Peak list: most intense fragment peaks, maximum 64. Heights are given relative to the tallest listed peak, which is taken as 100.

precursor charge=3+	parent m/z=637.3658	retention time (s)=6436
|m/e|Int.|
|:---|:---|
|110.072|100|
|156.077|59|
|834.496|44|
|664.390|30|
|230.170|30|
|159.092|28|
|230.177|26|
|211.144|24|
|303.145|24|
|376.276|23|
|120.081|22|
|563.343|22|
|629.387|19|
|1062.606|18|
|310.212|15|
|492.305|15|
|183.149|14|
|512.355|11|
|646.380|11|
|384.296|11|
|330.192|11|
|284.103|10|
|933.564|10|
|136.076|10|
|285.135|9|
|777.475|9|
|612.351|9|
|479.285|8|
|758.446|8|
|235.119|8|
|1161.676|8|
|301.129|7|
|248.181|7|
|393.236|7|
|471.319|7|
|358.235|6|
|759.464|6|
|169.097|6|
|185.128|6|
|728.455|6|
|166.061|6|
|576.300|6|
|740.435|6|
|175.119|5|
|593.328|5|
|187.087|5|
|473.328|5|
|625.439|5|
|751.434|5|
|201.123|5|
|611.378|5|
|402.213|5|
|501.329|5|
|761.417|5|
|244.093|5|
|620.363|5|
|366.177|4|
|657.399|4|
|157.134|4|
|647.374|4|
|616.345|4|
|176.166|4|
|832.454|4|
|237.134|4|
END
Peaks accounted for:
immonium H: 110.07
immonium F: 120.08
immonium Y: 136.08
y1+: 156.08
internal PL-CO: 183.15
internal PL: 211.14
tag ion: 230.17
internal HP: 235.12
internal VH: 237.13
y2-H2O+: 285.14
y2+: 303.15
internal PLV: 310.21
internal EVH: 366.18
b1+: 393.24
y3+: 402.21
b2+: 492.31
b3+: 563.34
y5+: 612.35
b4-H2O+: 646.38
b4+: 664.39
b5-H2O+: 759.46
b5+: 777.48
b6+: 834.50
b7+: 933.56
b8+: 1062.61
b9+: 1161.68
Match: [+229.1629]-YVATLGVEVHPLVFH
P(correct): 99%
PTMs: a TMT 6/10/11-plex tag on the N-terminus | Chemical formula: C89[13C]4H141N20[15N]O22 | Mass error: +4.8 ppm | Intensity explained: 63% | Neutral mass: 1909.076 Da | Specificity: one end was not made by the enzyme | Stretches of unproven order: P11-L12

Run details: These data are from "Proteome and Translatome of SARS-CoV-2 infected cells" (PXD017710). Organism of origin: Homo sapiens. The sample: run type: fraction series; material: cells; fraction: 6. The protease used was trypsin. Instrument: Q Exactive HF; fragmentation: HCD.